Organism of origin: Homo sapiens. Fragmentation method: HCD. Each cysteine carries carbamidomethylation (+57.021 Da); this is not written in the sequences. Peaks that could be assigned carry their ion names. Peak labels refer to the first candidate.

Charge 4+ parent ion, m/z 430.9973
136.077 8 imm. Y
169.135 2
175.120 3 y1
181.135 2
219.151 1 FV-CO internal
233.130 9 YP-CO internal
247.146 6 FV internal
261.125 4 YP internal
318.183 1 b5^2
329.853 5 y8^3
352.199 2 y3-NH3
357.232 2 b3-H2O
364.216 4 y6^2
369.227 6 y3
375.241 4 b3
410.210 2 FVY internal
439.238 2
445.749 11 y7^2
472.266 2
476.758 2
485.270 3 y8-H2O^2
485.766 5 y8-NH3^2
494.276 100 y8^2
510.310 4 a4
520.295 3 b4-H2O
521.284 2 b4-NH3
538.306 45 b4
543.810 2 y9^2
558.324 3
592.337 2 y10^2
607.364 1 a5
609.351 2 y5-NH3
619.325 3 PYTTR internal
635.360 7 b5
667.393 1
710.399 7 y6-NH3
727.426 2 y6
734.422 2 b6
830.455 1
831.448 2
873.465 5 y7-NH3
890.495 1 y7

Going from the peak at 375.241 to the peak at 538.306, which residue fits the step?
For a gap of 163.065, the match is tyrosine (Y), with residue mass 163.063.

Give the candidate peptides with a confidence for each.
KFVYPVPYTTRPPR
ID confidence: firm, 99%